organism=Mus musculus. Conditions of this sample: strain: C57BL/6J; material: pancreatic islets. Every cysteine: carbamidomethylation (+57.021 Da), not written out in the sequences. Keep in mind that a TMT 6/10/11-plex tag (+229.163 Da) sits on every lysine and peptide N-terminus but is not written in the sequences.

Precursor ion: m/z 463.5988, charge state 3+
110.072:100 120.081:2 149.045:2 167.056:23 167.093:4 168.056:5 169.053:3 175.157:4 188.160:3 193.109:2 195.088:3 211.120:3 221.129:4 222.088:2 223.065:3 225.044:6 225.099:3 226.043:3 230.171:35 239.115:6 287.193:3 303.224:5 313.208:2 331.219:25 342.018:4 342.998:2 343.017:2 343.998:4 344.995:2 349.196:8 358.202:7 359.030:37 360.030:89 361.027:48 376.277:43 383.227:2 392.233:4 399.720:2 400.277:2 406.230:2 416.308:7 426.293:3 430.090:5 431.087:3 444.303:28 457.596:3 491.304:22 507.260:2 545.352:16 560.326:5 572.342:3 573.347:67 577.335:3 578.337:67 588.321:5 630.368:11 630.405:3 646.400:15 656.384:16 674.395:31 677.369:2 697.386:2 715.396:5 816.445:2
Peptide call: TLETHSN[+0.9840]K
Conf.: almost certain
Modified residues: deamidation on N7 | Bonds covered: 7 of 7 | Residues whose order the peaks leave open: none
Assignments:
110.072 100 imm. H
120.081 2 ?
149.045 2 ?
167.056 23 ?
167.093 4 ?
168.056 5 ?
169.053 3 ?
175.157 4 ?
188.160 3 ?
193.109 2 ?
195.088 3 ?
211.120 3 TH-CO internal
221.129 4 ?
222.088 2 ?
223.065 3 ?
225.044 6 ?
225.099 3 HS internal
226.043 3 ?
230.171 35 tag ion
239.115 6 TH internal
287.193 3 ?
303.224 5 a1
313.208 2 ?
331.219 25 b1
342.018 4 ?
342.998 2 ?
343.017 2 ?
343.998 4 ?
344.995 2 ?
349.196 8 y4-H2O++
358.202 7 y4++
359.030 37 ?
360.030 89 ?
361.027 48 ?
376.277 43 y1
383.227 2 ?
392.233 4 ?
399.720 2 y5-H2O++
400.277 2 ?
406.230 2 b5++
416.308 7 a2
426.293 3 b2-H2O
430.090 5 ?
431.087 3 ?
444.303 28 b2
457.596 3 precursor-H2O+++
491.304 22 y2
507.260 2 b7++
545.352 16 a3
560.326 5 y3-H2O
572.342 3 ?
573.347 67 b3
577.335 3 ?
578.337 67 y3
588.321 5 ?
630.368 11 ?
630.405 3 ?
646.400 15 a4
656.384 16 b4-H2O
674.395 31 b4
677.369 2 ?
697.386 2 y4-H2O
715.396 5 y4
816.445 2 y5